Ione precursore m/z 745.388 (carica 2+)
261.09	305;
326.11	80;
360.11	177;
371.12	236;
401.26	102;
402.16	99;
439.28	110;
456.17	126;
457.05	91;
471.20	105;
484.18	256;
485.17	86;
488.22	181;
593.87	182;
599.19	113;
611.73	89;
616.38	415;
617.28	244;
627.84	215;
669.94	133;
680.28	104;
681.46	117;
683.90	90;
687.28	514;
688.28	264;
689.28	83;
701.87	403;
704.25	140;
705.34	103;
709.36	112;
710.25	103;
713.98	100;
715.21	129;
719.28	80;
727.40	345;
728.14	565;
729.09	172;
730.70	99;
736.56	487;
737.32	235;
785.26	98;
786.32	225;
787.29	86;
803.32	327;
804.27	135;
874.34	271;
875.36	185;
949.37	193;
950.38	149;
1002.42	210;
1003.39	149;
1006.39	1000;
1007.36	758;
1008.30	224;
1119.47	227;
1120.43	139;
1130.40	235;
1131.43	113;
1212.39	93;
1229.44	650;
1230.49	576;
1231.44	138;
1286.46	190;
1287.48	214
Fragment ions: 261.09 -> y3; 360.11 -> y4; 488.22 -> y5; 616.38 -> y6; 687.28 -> y7; 786.32 -> y8; 949.37 -> y9; 1006.39 -> y10; 1119.47 -> y11; 681.46 -> y13++; 371.12 -> b4; 484.18 -> b5; 704.25 -> b7; 803.32 -> b8; 874.34 -> b9; 1002.42 -> b10; 1130.40 -> b11; 1229.44 -> b12; 1286.46 -> b13; 471.20 -> y5-NH3; 599.19 -> y6-NH3; 785.26 -> b8-H2O; 456.17 -> a5; 736.56 -> parent-H2O++; 485.17 -> b5 13C; 688.28 -> y7 13C; 787.29 -> y8 13C; 804.27 -> b8 13C; 875.36 -> b9 13C; 950.38 -> y9 13C; 1003.39 -> b10 13C; 1007.36 -> y10 13C; 1120.43 -> y11 13C; 1131.43 -> b11 13C; 1230.49 -> b12 13C
Putative IDs:
#1 AGELIGM[Dioxidation]VAQQVGGK, high, 90%
PTMs: dioxidation on M7; Formula: C62H108N18O22S; Bonds covered: 11 of 14; From protein: Alanine--tRNA ligase (alaS, Q8X3W8); Residues: 828-842; Species: Escherichia coli; Neutral mass: 1488.761 Da; Stretches of unproven order: A1-G2, E3-L4, G14-K15

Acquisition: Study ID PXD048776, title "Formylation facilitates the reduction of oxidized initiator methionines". Organism of origin: Escherichia coli. The peptides result from digestion with trypsin. The peptide ions were fragmented by CID. MS2 resolution: low (0.5 m/z tolerance).